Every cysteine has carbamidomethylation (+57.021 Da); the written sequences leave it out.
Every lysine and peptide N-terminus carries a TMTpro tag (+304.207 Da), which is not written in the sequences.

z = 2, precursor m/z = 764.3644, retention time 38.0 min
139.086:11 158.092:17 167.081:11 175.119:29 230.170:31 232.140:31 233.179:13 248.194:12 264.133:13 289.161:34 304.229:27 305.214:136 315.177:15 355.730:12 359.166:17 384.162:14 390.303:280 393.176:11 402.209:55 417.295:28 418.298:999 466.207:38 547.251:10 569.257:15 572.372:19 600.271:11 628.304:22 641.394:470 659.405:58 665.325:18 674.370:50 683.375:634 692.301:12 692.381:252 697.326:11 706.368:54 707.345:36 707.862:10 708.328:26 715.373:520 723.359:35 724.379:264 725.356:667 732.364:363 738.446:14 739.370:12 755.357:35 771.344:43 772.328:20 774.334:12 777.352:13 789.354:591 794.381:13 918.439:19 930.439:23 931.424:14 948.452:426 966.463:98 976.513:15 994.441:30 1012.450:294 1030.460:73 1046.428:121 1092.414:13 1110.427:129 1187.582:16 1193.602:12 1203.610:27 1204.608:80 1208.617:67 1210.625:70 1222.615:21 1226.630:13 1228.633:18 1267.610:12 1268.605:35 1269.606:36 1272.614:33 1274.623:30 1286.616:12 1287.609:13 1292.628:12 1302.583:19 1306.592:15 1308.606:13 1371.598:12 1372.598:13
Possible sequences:
1. IPGS[Phospho]PPESM[Oxidation]GR (0.99)
Modifications: phosphorylation on S4 and oxidation on M9; Error: +1.2 ppm; Matched intensity: 62%; Bonds covered: 7 of 10; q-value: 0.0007; Protein's organism: Homo sapiens; Precursor neutral mass: 1526.714 Da
What each peak is:
* 158.092 = y1-NH3
* 175.119 = y1
* 232.140 = y2
* 305.214 = tag ion
* 315.177 = y3-CH4SO
* 390.303 = a1
* 402.209 = y4-CH4SO
* 418.298 = b1
* 466.207 = y4
* 572.372 = b3
* 628.304 = y6-CH4SO
* 641.394 = b4-H3PO4
* 692.301 = y6
* 715.373 = p-H3PO4++
* 725.356 = y7-CH4SO
* 732.364 = p-CH4SO++
* 738.446 = b5-H3PO4
* 739.370 = b4
* 755.357 = p-H2O++
* 771.344 = y7-H2O
* 772.328 = y7-NH3
* 789.354 = y7
* 1012.450 = y10-H3PO4
* 1046.428 = y10-CH4SO
* 1092.414 = y10-H2O
* 1110.427 = y10

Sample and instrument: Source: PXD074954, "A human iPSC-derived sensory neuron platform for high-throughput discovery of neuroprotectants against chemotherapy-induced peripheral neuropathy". In terms of species, the sample is from Homo sapiens. Peptides were generated by digestion with trypsin. MS2 spectra: HCD, acquired on Orbitrap Ascend.